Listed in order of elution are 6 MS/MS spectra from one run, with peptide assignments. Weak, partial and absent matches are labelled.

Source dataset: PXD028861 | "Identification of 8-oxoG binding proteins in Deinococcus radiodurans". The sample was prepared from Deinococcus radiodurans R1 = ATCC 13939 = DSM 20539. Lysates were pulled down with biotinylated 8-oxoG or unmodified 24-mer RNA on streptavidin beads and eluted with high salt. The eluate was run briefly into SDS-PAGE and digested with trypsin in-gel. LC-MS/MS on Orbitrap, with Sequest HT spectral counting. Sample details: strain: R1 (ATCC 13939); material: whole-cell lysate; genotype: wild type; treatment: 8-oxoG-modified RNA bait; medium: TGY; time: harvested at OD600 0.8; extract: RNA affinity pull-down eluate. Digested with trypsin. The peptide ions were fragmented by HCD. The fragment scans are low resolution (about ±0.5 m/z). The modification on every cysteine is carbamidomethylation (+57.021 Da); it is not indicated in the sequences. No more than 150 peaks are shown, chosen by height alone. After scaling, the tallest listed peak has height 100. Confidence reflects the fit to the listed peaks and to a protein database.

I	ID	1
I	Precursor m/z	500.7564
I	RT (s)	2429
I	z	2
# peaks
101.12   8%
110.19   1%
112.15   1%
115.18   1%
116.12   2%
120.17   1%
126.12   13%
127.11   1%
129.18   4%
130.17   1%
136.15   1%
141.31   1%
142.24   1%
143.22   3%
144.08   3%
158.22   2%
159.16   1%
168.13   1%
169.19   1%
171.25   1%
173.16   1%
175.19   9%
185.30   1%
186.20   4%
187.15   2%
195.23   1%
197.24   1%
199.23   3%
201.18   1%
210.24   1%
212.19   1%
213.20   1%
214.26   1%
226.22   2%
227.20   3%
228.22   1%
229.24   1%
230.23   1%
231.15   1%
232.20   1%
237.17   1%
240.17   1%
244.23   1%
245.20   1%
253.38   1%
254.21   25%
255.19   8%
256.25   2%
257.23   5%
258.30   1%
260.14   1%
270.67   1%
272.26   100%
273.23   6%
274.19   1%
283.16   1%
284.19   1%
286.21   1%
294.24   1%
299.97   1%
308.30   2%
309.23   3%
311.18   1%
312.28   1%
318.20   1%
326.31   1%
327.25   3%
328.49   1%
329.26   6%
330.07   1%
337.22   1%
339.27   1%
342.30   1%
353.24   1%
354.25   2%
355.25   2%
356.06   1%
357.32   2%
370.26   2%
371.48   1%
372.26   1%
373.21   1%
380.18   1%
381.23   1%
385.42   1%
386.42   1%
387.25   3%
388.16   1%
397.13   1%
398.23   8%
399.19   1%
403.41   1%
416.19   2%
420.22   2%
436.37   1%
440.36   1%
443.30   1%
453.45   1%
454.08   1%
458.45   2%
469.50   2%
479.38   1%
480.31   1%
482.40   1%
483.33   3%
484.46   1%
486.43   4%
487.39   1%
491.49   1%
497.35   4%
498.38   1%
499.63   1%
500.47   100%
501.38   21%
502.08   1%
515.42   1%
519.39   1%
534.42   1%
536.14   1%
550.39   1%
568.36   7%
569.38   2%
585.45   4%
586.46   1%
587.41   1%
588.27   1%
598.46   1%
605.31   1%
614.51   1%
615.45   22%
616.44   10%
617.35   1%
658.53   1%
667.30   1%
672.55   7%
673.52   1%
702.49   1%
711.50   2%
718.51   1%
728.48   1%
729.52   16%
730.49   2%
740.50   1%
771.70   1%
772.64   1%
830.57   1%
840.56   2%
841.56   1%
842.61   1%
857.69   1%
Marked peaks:
ion	m/z
y1 +R	175.19
y2 +P	272.26
y3 +G	329.26
y2-H2O	254.21
b2-NH3	199.23
Matches:
#1 SQGQGRGGPR isolated at M+1 (60%)
Precursor neutral mass: 999.498 Da (M+1 peak)

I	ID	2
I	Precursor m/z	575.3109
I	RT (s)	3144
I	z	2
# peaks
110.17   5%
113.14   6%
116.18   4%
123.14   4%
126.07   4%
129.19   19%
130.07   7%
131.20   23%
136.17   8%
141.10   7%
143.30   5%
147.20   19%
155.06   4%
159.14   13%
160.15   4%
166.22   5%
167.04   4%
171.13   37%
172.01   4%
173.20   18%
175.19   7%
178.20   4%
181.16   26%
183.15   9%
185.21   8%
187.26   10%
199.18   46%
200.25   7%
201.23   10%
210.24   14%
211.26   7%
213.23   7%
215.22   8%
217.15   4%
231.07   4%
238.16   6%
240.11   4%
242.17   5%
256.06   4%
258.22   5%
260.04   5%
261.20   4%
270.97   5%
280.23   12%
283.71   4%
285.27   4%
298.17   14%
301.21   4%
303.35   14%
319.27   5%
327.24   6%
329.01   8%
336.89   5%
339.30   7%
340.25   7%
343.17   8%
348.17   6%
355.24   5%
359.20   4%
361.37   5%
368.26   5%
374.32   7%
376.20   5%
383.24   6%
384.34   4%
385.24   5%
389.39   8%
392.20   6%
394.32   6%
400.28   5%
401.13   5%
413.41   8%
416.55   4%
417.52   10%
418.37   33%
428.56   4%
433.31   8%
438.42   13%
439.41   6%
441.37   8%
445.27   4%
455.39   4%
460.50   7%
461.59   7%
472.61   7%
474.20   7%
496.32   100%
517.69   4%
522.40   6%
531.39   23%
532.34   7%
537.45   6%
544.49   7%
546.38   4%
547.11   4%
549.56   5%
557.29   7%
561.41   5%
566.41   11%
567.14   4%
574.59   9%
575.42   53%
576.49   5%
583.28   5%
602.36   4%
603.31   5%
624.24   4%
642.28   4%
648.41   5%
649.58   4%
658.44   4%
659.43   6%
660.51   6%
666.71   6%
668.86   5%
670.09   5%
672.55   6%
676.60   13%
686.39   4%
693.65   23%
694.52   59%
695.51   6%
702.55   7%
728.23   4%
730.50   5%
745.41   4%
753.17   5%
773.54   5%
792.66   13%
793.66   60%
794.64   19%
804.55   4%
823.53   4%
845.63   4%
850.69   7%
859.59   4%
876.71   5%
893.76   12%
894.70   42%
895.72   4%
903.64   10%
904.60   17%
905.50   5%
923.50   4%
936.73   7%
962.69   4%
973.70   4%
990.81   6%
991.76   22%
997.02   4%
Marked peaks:
ion	m/z
y1 +K	147.20
y3 +GV	303.35
y4 +N(deam)	418.37
y5 +L	531.39
y6 +Y	694.52
y7 +V	793.66
y8 +T	894.70
y9 +P	991.76
y9(2+)	496.32
b2 +GT	159.14
b9	904.60
y1-H2O	129.19
y3-H2O	285.27
y9-H2O	973.70
b4-H2O	339.30
b5-H2O	438.42
a2	131.20
precursor-H2O(2+)	566.41
Y immonium	136.17
y5 iso1	532.34
y6 iso1	695.51
y7 iso1	794.64
y8 iso1	895.72
b9 iso1	905.50
Matches:
#1 GTPTVYLN(deam)GVK (99%)
Modifications: deamidation on N8
Theoretical neutral mass: 1148.6077 Da
Error: -0.4 ppm
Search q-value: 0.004
Precursor neutral mass: 1148.607 Da

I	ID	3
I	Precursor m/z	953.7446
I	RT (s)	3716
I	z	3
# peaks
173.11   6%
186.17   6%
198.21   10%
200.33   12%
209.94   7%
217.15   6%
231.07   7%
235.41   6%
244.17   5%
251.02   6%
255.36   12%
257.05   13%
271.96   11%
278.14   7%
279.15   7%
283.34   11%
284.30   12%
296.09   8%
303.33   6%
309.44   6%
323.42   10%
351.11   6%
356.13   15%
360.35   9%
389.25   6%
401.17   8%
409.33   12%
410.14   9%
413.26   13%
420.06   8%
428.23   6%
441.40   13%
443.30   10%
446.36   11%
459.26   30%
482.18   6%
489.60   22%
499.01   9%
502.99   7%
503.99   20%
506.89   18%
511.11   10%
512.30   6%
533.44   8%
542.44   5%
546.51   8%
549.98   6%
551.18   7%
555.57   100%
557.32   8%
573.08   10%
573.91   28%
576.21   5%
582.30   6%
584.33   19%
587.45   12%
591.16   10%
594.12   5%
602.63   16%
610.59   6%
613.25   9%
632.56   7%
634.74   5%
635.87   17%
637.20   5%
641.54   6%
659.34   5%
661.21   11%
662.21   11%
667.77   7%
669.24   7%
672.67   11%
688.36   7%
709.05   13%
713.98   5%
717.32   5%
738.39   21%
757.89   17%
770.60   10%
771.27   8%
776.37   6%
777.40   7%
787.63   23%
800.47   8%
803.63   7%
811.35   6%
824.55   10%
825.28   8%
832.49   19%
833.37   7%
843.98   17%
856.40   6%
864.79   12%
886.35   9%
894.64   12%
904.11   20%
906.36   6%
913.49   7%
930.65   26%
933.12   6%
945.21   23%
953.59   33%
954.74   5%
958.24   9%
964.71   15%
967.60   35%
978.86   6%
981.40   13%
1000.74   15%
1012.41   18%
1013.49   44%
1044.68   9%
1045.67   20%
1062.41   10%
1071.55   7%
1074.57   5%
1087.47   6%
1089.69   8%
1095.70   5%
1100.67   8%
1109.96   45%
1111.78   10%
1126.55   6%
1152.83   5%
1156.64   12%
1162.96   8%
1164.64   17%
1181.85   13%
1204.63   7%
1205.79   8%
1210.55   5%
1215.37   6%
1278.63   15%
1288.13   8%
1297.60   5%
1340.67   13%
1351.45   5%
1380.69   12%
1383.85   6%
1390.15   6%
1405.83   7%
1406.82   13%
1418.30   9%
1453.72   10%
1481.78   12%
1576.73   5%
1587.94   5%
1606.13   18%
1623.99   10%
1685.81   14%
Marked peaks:
ion	m/z
y3 +AGR	303.33
y6 +VTV	602.63
y8 +GQ	787.63
y11 +PPQ	1109.96
y11(2+)	555.57
y12(2+) +D	613.25
y15 +DAA	1481.78
b8	1126.55
b22(2+)	1278.63
y8-NH3	770.60
b3-H2O	360.35
Matches:
#1 YDVYCYDM(ox)HNDAADPPQGQVTVAGR isolated at M+1 (90%)
Modifications: oxidation on M8
Theoretical neutral mass: 2857.2072 Da
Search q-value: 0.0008
Precursor neutral mass: 2858.212 Da (M+1 peak)

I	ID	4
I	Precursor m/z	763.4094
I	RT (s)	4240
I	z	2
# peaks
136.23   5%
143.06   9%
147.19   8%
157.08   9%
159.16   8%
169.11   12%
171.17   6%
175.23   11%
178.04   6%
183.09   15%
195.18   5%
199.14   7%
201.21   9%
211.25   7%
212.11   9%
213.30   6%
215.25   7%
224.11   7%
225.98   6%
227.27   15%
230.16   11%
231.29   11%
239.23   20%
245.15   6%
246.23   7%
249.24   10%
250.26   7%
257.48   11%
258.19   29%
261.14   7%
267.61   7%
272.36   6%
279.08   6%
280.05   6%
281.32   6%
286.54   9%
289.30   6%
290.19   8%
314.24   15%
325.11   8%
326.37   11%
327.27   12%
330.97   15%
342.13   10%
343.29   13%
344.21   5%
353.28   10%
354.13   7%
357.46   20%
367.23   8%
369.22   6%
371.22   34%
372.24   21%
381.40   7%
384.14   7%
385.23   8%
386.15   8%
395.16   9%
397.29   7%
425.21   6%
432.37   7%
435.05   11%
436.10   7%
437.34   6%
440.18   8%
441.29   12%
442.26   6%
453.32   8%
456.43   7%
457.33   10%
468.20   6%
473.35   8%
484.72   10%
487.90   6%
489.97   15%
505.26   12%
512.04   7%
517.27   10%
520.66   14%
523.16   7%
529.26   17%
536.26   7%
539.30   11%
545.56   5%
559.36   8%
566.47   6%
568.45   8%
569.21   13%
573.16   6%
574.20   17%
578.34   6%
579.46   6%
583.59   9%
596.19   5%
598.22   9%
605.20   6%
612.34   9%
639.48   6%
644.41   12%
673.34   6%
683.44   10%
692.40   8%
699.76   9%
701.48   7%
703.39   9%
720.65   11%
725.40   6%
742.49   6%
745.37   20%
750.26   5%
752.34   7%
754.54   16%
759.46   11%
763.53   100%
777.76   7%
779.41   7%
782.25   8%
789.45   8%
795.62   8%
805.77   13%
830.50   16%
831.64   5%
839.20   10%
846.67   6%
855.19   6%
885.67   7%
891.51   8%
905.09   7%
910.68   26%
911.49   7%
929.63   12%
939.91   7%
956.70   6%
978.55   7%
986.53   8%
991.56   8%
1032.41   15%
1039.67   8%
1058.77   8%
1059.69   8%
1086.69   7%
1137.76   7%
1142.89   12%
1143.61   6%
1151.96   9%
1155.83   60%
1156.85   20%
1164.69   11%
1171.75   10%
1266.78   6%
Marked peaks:
ion	m/z
y1 +K	147.19
y2 +V	246.23
y6	644.41
y7 +N(deam)	759.46
y8 +A	830.50
y9 +V	929.63
y11 +PE	1155.83
b2 +QE	258.19
b3 +I	371.22
b4 +P	468.20
b3-H2O	353.28
a2	230.16
a3	343.29
precursor-H2O(2+)	754.54
y8 iso1	831.64
y11 iso1	1156.85
Matches:
#1 QEIPEVAN(deam)GIVEVK (98%)
Modifications: deamidation on N8
Theoretical neutral mass: 1524.8035 Da
Error: +0.5 ppm
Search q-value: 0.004
Precursor neutral mass: 1524.804 Da

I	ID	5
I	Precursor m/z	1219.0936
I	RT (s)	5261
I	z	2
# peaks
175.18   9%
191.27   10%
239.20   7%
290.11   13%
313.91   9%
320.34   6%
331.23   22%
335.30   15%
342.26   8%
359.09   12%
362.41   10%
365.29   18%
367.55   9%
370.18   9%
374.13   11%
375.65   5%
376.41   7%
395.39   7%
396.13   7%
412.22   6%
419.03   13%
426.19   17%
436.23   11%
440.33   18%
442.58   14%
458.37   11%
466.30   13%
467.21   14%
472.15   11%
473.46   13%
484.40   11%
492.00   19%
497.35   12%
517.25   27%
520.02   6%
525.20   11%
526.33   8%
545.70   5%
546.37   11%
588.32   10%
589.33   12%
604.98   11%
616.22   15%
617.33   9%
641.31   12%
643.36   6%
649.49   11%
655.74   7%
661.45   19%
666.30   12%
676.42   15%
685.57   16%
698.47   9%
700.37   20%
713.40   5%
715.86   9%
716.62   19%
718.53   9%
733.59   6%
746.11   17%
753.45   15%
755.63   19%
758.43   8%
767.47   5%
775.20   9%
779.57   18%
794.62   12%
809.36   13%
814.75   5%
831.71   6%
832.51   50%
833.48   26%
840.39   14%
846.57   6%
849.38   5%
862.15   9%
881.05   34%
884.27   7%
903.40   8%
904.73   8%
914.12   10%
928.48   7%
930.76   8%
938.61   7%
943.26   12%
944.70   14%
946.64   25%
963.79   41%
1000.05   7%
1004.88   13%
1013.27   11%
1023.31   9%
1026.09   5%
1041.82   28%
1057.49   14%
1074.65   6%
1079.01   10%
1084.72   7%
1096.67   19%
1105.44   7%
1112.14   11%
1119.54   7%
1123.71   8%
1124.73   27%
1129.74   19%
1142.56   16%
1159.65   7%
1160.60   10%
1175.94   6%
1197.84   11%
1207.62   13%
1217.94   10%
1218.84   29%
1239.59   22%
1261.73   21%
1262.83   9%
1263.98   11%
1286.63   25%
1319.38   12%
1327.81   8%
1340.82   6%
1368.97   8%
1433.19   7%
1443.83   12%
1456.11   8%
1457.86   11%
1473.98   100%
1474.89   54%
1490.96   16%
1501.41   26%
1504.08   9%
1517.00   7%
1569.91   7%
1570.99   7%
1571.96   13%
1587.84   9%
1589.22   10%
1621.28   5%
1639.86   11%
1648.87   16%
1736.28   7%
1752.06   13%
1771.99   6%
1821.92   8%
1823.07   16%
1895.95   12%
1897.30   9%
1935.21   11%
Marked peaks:
ion	m/z
y1 +R	175.18
y2 +D	290.11
y4 +NL	517.25
y5 +A	588.32
y7 +PF	832.51
y8 +A	903.40
y11 +GVT	1160.60
y12 +T	1261.73
y14 +PD	1473.98
y15 +N	1587.84
y15(2+)	794.62
y17 +AY	1821.92
y18 +I	1935.21
y21(2+) +AQN	1124.73
b8	849.38
b9 +N	963.79
y15-H2O	1569.91
b4-H2O	370.18
b5-H2O	484.40
y7 iso1	833.48
y12 iso1	1262.83
y14 iso1	1474.89
y15-H2O iso1	1570.99
Matches:
#1 TSAQNIAYNPDTGVTAPFANLDR isolated at M+1 (98%)
Modifications: none
Theoretical neutral mass: 2435.1717 Da
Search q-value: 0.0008
Precursor neutral mass: 2436.173 Da (M+1 peak)

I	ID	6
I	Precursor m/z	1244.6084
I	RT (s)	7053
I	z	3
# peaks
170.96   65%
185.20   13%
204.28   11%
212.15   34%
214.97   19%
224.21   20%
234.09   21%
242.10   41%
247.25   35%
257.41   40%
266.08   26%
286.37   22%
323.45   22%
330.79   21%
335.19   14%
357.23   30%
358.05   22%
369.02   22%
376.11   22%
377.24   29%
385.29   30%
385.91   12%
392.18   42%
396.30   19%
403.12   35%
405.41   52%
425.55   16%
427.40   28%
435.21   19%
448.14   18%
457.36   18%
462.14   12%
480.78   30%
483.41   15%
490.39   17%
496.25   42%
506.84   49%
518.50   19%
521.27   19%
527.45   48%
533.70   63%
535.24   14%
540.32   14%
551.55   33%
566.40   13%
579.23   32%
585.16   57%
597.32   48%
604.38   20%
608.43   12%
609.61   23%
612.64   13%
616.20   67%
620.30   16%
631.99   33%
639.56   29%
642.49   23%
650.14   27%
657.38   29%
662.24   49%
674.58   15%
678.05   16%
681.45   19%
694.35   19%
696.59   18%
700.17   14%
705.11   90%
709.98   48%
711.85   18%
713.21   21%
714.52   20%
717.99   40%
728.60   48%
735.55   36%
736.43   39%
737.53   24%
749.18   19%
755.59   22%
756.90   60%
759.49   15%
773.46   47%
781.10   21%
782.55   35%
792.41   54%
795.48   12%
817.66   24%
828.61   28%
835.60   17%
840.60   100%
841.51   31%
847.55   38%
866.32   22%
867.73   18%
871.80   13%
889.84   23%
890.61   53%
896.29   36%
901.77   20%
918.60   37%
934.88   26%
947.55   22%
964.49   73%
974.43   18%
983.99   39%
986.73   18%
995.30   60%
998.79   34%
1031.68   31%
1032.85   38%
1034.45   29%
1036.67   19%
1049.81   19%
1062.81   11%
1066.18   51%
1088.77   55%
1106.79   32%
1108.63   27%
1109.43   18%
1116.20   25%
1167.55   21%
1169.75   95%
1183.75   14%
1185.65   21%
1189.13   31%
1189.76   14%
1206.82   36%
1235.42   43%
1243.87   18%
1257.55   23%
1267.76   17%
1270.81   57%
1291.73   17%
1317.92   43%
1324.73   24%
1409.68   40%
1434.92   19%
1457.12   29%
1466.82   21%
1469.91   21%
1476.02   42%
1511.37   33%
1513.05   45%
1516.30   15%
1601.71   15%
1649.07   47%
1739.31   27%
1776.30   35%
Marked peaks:
ion	m/z
y5	736.43
y5(2+)	369.02
y6(2+) +L	425.55
y16(3+)	681.45
y17(3+) +A	705.11
y24(2+)	1457.12
b4	405.41
b9	890.61
y3-NH3	427.40
y8-NH3	1062.81
b11-H2O	1189.76
b17-H2O(2+)	901.77
b24-H2O(2+)	1317.92
y5 iso1	737.53
Matches:
#1 GESMETAIAWMNAVQAETELQFTIETLEYLRR isolated at M+1 (30%)
Precursor neutral mass: 3730.803 Da (M+1 peak)